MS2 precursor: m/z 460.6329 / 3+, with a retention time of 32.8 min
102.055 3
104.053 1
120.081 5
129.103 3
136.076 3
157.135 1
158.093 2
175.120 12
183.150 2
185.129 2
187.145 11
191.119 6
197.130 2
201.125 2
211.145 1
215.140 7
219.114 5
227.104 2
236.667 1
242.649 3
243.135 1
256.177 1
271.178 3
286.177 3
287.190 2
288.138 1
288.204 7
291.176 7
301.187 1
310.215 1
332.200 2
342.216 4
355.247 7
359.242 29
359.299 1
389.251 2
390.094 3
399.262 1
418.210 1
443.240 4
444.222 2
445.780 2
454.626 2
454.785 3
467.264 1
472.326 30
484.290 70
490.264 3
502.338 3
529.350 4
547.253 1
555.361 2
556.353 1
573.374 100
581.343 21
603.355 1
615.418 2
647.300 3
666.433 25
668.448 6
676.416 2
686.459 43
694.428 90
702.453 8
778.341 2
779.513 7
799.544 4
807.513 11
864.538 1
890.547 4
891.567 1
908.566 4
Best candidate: RVVEPLITLALR
Match probability: 0.99
Modifications: none; Share of listed intensity explained: 88%; Bond coverage: 10 of 11; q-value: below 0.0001; Protein: Large ribosomal subunit protein bL17 (rplQ, Q72CF3); Taxon: Nitratidesulfovibrio vulgaris; Order not fixed by the main ion series: R1-V2
Peak identities: imm. E (102.06) | internal LA-CO (157.14) | y1-NH3 (158.09) | y1 (175.12) | internal PL-CO (183.15) | internal LA (185.13) | internal IT-CO (187.15) | internal IT-H2O (197.13) | internal PL (211.15) | internal IT (215.14) | internal EP (227.10) | y4 2+ (236.67) | b4 2+ (242.65) | b2 (256.18) | y2-NH3 (271.18) | internal TLA (286.18) | y5 2+ (287.19) | y2 (288.20) | b5 2+ (291.18) | y3-NH3 (342.22) | b3 (355.25) | y3 (359.24) | internal ITLA (399.26) | b8-H2O 2+ (445.78) | p-H2O 3+ (454.63) | b8 2+ (454.79) | b4-NH3 (467.26) | y4 (472.33) | b4 (484.29) | y5-H2O (555.36) | y5-NH3 (556.35) | y5 (573.37) | b5 (581.34) | a6 (666.43) | y6-H2O (668.45) | b6-H2O (676.42) | y6 (686.46) | b6 (694.43) | a7 (779.51) | y7 (799.54) | b7 (807.51) | b8-H2O (890.55) | b8 (908.57)

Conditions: Species in the dataset: Nitratidesulfovibrio vulgaris str. Hildenborough and Methanococcus maripaludis S2. Experimental condition: material: whole cells; medium: CCMA medium, anaerobic, 37 °C; time: stationary phase. The proteins underwent trypsin digestion. Precursors were fragmented using HCD; instrument: Orbitrap Exploris 480.